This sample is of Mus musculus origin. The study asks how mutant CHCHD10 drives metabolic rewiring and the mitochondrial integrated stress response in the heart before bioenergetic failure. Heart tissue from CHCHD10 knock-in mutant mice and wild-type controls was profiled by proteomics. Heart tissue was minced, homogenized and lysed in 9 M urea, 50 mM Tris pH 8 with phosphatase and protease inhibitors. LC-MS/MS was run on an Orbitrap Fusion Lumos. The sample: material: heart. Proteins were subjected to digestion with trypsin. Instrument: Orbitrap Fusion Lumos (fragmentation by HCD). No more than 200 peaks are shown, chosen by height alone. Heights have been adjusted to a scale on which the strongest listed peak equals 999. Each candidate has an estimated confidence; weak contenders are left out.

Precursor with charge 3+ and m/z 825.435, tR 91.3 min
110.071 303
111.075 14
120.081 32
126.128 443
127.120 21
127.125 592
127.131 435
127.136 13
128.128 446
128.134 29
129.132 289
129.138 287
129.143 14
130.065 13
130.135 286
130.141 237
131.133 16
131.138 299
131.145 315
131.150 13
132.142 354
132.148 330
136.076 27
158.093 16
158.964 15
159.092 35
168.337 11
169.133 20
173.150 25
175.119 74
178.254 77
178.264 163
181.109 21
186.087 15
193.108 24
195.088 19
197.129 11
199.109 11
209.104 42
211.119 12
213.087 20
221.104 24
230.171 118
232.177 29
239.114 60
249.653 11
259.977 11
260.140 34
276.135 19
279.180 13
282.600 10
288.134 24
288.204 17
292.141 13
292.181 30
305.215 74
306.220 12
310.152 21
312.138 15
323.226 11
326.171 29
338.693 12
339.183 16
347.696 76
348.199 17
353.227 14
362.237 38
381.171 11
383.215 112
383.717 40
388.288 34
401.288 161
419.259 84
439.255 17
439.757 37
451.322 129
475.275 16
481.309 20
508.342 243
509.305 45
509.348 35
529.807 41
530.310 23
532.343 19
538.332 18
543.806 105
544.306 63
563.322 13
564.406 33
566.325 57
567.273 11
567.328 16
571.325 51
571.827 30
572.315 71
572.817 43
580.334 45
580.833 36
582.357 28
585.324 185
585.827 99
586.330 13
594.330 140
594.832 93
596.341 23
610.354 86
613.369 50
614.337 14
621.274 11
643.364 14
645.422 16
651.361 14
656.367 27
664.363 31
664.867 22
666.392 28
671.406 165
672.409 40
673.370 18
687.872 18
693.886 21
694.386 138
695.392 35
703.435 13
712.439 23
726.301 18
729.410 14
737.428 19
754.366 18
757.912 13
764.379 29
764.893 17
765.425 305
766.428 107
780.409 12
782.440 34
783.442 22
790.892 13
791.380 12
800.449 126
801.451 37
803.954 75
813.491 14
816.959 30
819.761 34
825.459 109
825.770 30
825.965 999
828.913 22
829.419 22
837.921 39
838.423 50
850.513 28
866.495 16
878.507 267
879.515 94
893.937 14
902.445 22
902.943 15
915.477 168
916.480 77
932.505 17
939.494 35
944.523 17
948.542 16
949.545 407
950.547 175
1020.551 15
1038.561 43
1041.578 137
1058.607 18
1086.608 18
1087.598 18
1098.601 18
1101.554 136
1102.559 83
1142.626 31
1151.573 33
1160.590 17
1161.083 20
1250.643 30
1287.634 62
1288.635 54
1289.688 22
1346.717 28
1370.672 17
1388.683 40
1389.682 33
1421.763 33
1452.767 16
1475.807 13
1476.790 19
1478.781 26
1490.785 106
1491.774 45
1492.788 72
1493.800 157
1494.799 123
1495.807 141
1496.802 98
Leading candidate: [TMTpro]-NFQALAHTWWDEYGK[TMTpro] (high, 99%)
PTMs: a TMTpro tag on the N-terminus and a TMTpro tag on K15
Chemical formula: C104[13C]14H166N24[15N]4O30
Matched intensity: 65%
Bonds covered: 14 of 14
From protein: Ubiquinone biosynthesis O-methyltransferase, mitochondrial (Coq3, Q8BMS4)
Protein positions: 100-114
Taxon: Mus musculus
Interpreted peaks: 451.322 y1, 508.342 y2, 671.406 y3, 800.449 y4, 915.477 y5, 1101.554 y6, 1287.634 y7, 1388.683 y8, 419.259 b1, 566.325 b2, 694.386 b3, 765.425 b4, 878.507 b5, 949.545 b6, 1086.608 b7, 543.806 b7++, 594.330 b8++, 780.409 b10++, 837.921 b11++, 902.445 b12++, 782.440 y4-H2O, 1370.672 y8-H2O, 754.366 y9-H2O++, 585.324 b8-H2O++, 828.913 b11-H2O++, 893.937 b12-NH3++, 538.332 a2, 666.392 a3, 737.428 a4, 850.513 a5, 1058.607 a7, 819.761 precursor-NH3+++, 181.109 internal-AH-CO, 209.104 internal-AH, 211.119 internal-HT-CO, 221.104 internal-HT-H2O, 239.114 internal-HT, 260.140 internal-TW-CO, 276.135 internal-FQ, 288.134 internal-TW, 292.141 internal-AHT-H2O, 310.152 internal-AHT, 110.071 immonium H, 120.081 immonium F, 136.076 immonium Y, 159.092 immonium W, 305.215 intact tag, 126.128 reporter, 127.120 reporter, 127.125 reporter, 127.131 reporter, 127.136 reporter, 128.128 reporter, 128.134 reporter, 129.132 reporter, 129.138 reporter, 129.143 reporter, 130.135 reporter, 130.141 reporter, 131.133 reporter, 131.138 reporter, 131.145 reporter, 131.150 reporter, 132.142 reporter, 132.148 reporter, 111.075 immonium H isotope, 306.220 intact tag isotope, 509.348 y2 isotope, 544.306 b7++ isotope, 567.328 b2 isotope, 585.827 b8-H2O++ isotope, 586.330 b8-H2O++ 2nd isotope, 594.832 b8++ isotope, 672.409 y3 isotope, 695.392 b3 isotope, 766.428 b4 isotope, 783.442 y4-H2O isotope, 801.451 y4 isotope, 829.419 b11-H2O++ isotope, 838.423 b11++ isotope, 879.515 b5 isotope, 902.943 b12++ isotope, 916.480 y5 isotope, 950.547 b6 isotope, 1102.559 y6 isotope, 1288.635 y7 isotope, 1389.682 y8 isotope